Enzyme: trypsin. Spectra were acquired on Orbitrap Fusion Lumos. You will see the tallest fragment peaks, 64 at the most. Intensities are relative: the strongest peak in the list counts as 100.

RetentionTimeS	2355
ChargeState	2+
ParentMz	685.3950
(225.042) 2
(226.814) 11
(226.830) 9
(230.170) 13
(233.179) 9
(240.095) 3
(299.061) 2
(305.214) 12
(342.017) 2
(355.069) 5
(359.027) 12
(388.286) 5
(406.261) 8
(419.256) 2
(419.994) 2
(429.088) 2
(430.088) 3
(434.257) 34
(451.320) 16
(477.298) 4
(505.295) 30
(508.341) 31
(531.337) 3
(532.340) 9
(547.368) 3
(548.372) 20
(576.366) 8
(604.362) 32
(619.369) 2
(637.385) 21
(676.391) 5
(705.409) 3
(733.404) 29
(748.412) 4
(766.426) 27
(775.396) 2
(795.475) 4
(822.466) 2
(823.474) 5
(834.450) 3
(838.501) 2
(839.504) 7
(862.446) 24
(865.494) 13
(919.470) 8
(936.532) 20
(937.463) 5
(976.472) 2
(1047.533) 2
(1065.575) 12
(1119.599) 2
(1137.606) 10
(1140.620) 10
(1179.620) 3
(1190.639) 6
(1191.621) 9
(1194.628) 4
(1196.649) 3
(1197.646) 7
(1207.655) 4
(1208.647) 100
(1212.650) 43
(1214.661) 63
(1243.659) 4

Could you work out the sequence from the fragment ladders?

The 2+ precursor at m/z 685.3950 corresponds to a neutral mass of 1368.775 Da.

The y series is read from the C-terminus and starts from water plus a proton (19.018):
y1 451.320: +432.302 = K(+304.21)
y2 508.341: +57.021 = G
y3 637.385: +129.044 = E
y4 766.426: +129.041 = E
y5 865.494: +99.068 = V
y6 936.532: +71.038 = A
What is left from the last y ion to MH+: 433.25 = E with the terminal +304.21

b-ion ladder, read starting at the N-terminus, from a single proton (1.007):
b1 434.257: +433.250 = E with the terminal +304.21
b2 505.295: +71.038 = A
b3 604.362: +99.067 = V
b4 733.404: +129.042 = E
b5 862.446: +129.042 = E
b6 919.470: +57.024 = G
The last b ion falls 432.30 short of MH+ minus water, which corresponds to K(+304.21)

Calculated mass 1368.775 Da; matched peptide (+304.21)-EAVEEGK(+304.21).

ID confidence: confident
Interpreted peaks: 305.214 -> whole tag; 406.261 -> a1; 434.257 -> b1; 451.320 -> y1; 477.298 -> a2; 505.295 -> b2; 508.341 -> y2; 576.366 -> a3; 604.362 -> b3; 619.369 -> y3-H2O; 637.385 -> y3; 676.391 -> precursor-H2O^2; 705.409 -> a4; 733.404 -> b4; 748.412 -> y4-H2O; 766.426 -> y4; 834.450 -> a5; 862.446 -> b5; 865.494 -> y5; 919.470 -> b6; 936.532 -> y6